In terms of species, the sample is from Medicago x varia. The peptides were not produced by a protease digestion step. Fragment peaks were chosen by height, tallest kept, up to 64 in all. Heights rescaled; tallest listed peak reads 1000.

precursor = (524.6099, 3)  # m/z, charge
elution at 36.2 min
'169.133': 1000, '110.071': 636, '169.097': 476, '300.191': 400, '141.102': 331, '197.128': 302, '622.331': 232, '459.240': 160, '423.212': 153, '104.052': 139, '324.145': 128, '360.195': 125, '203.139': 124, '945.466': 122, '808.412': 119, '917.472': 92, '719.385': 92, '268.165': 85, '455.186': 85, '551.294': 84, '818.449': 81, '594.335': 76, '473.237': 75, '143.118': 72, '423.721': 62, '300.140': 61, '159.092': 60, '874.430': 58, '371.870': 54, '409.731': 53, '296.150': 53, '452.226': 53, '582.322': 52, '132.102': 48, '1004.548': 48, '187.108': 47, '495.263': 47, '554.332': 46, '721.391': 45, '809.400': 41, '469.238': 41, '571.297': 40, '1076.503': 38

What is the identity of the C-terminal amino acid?
L/I, leucine or isoleucine.

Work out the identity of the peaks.
y1 (132.10); y2 (203.14); y3 (300.19); b2 (197.13); b3 (268.17); b6 (469.24); b7 (582.32); b8 (719.39); b8++ (360.20); b9 (818.45); b9++ (409.73); b11++ (571.30); a2 (169.13); a7 (554.33); int(PA-CO) (141.10); int(PA) (169.10); int(WH-CO) (296.15); int(WH) (324.15); int(HVW) (423.21); int(WHM) (455.19); M immonium (104.05); H immonium (110.07); W immonium (159.09)

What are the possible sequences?
PVASGGIHVWHMPAL
Confidence: very strong, 99%
Lower-ranked matches: nothing close

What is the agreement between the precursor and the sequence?
That is an error of 0.0 ppm, since the calculated m/z is 524.6099.

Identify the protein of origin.
Ribulose bisphosphate carboxylase large chain (rbcL, P04991, Medicago sativa), residues 376 to 390 (other genes whose proteins hold it: 7).

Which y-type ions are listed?
y1, y2 and y3.